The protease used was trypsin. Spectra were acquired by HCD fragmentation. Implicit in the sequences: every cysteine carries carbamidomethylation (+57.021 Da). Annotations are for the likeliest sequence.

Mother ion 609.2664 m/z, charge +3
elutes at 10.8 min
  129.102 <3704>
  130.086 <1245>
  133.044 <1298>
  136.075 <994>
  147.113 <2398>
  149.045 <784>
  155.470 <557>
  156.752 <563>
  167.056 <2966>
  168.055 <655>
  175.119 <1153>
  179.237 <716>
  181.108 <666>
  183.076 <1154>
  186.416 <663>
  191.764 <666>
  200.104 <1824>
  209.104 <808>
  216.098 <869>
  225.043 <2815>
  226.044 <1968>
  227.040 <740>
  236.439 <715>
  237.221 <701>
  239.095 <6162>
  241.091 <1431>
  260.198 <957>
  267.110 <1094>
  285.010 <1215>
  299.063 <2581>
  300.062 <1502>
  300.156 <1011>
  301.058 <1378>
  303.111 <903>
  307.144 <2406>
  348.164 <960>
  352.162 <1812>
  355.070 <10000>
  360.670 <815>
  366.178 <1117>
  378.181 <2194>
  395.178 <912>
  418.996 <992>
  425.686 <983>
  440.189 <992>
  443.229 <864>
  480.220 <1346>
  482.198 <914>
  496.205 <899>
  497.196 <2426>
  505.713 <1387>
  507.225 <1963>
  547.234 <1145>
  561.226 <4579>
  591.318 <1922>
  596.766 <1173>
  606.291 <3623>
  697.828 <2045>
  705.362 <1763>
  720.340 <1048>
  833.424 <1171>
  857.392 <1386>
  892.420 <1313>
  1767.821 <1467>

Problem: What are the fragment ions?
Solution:
129.102: y1-H2O
130.086: y1-NH3
133.044: imm C(cam)
147.113: y1
300.156: internal VEA
303.111: b3
307.144: y2
378.181: y3
480.220: internal HDQV
482.198: internal THDQ
497.196: b9²⁺
507.225: y4
561.226: b10²⁺
606.291: y5
697.828: y12²⁺
705.362: y6
833.424: y7

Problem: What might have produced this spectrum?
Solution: MGNEHATHDQVVEACK 90%